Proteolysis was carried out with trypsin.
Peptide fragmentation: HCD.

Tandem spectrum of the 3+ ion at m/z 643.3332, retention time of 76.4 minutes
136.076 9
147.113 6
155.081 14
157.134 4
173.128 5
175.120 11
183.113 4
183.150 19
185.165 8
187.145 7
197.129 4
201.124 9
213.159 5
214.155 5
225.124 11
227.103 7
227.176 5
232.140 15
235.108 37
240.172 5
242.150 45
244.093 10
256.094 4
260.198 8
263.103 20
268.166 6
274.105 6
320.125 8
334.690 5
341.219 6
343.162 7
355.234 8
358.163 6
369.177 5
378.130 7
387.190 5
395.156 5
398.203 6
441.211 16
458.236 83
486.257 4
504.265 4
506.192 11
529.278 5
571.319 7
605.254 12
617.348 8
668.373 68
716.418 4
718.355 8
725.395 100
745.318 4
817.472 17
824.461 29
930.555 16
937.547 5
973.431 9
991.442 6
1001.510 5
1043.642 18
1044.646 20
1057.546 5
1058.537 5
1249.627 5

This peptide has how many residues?
Residue count: 18.

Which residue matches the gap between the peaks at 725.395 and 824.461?
Gap 99.066: valine (V), residue mass 99.068.

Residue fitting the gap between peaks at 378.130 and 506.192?
A gap of 128.062 fits glutamine (Q), residue mass 128.059.

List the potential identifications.
DFDQVLDSALVGPIPEGR
Assignment confidence: 99%

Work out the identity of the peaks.
155.08,internal GP
175.12,y1
185.17,internal VL-CO
213.16,internal VL
227.10,internal PE
232.14,y2
235.11,a2
244.09,internal DQ
256.09,internal DSA-H2O
263.10,b2
268.17,internal GPI
274.11,internal DSA
334.69,y6++
341.22,internal QVL
343.16,internal DQV
378.13,b3
387.19,internal LDSA
441.21,y4-NH3
458.24,y4
506.19,b4
571.32,y5
605.25,b5
668.37,y6
725.40,y7
824.46,y8
937.55,y9
973.43,b9-H2O
991.44,b9

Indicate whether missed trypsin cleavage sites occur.
Zero.

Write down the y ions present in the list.
y1, y2, y4, y5, y6, y7, y8 and y9.

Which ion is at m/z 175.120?
m/z: 175.120 | Ion: y1 | Description: the last residue (R), charge 1+